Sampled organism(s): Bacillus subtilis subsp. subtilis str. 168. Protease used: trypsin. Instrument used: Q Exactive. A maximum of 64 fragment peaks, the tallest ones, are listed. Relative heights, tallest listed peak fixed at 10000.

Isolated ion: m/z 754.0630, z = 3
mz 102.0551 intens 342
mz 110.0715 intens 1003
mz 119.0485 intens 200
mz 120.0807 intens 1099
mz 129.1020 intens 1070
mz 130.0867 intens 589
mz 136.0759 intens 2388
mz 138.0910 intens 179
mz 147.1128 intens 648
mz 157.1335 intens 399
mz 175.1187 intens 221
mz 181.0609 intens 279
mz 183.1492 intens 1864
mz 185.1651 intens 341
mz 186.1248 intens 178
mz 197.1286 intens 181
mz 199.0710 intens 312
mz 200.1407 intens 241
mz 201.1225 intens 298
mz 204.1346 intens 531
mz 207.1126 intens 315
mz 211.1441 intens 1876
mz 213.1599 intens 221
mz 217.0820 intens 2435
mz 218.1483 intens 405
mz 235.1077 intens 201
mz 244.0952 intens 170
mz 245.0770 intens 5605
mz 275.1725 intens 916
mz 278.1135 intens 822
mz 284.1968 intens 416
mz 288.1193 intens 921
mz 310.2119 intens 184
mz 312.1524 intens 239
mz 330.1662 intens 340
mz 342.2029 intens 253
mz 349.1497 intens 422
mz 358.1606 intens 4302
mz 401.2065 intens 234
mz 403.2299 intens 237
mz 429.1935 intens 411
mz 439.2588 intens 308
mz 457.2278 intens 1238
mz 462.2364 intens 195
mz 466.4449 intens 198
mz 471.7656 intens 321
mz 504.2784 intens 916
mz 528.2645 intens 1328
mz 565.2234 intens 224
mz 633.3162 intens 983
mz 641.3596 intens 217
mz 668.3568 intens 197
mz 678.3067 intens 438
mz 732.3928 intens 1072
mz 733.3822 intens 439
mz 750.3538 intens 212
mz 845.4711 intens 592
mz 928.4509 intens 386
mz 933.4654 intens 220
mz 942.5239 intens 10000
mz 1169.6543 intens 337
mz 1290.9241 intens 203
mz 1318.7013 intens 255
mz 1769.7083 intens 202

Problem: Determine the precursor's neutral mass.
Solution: M = (m/z − 1.00728) × 3 = 2259.167 Da.

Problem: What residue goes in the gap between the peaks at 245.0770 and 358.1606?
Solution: That is a gap of 113.0836, so it matches leucine or isoleucine (L/I) (residue mass 113.0841).

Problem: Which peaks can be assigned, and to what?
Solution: y9 (942.5239), b2 (245.0770), b3 (358.1606), a2 (217.0820), Imm-Y (136.0759), internal IP (211.1441), internal IP-CO (183.1492), b5 (528.2645), b4 (457.2278), y7 (732.3928), y1-H2O (129.1020), y6 (633.3162), internal SEA (288.1193), y3 (275.1725), y5 (504.2784), internal YN (278.1135), y1 (147.1128), y8 (845.4711), y1-NH3 (130.0867), y2 (204.1346), internal AYN (349.1497), internal LVA (284.1968), b9 (928.4509), Imm-E (102.0551), internal LV-CO (185.1651), a3 (330.1662), y11 (1169.6543), y9²⁺ (471.7656), internal AY-CO (207.1126), internal IS (201.1225), internal ELV (342.2029), y4 (403.2299), internal AISE (401.2065), internal LV (213.1599), internal AY (235.1077), internal PLVETQ (668.3568), internal AYNI (462.2364), internal PLV (310.2119), y3²⁺ (138.0910), y2-H2O (186.1248)

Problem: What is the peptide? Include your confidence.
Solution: DELVAISEAYNIPLVETQAGK (99%)

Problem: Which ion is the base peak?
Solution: m/z 942.5239 = y9; the last 9 residues (PLVETQAGK), charge 1+.

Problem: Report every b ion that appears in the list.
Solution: b2, b3, b4, b5 and b9.

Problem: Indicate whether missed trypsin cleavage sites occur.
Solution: There are none.